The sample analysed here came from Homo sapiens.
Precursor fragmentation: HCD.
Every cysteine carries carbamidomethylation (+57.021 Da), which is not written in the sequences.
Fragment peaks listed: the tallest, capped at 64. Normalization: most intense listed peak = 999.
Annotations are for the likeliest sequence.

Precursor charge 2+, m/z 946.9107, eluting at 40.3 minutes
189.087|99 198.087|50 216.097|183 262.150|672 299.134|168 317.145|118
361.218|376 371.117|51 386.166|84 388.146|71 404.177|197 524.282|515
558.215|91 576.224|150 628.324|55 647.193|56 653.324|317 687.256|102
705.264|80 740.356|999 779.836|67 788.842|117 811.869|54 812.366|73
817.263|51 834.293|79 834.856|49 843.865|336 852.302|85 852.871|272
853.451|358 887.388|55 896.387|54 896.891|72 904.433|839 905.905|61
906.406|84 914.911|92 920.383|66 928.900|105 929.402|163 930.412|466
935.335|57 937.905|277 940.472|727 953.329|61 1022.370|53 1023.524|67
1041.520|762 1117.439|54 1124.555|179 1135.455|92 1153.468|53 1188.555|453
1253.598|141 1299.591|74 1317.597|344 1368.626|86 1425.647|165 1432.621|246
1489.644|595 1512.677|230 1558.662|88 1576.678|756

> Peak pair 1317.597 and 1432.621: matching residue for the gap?
For a gap of 115.024, the match is aspartate (D), with residue mass 115.027.

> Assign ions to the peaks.
b2+ 189.087; internal-SQ-H2O 198.087; internal-SQ 216.097; y2+ 262.150; b3-H2O+ 299.134; b3+ 317.145; y3+ 361.218; b4-H2O+ 386.166; internal-QSGD 388.146; b4+ 404.177; y4+ 524.282; b6-H2O+ 558.215; b6+ 576.224; y5+ 653.324; b7-H2O+ 687.256; b7+ 705.264; y6+ 740.356; y14-H2O++ 779.836; y14++ 788.842; b8-H2O+ 834.293; y15-H2O++ 843.865; b8+ 852.302; y15++ 852.871; y16-H2O++ 887.388; y16++ 896.387; y16++ iso1 896.891; prec-CH4SO++ 914.911; b9-H2O+ 935.335; prec-H2O++ 937.905; y8+ 940.472; b10-H2O+ 1022.370; y9+ 1041.520; y10-CH4SO+ 1124.555; b11-H2O+ 1135.455; b11+ 1153.468; y10+ 1188.555; y11-CH4SO+ 1253.598; y11-H2O+ 1299.591; y11+ 1317.597; y12-CH4SO+ 1368.626; y13-CH4SO+ 1425.647; y12+ 1432.621; y13+ 1489.644; y14-CH4SO+ 1512.677; y14-H2O+ 1558.662; y14+ 1576.678

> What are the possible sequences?
1) TSQSGDEM[Oxidation]TSLSEYVSR (very strong, 99%)

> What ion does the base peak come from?
The peak at m/z 740.356 is y6+: the last 6 residues (SEYVSR), charge 1+.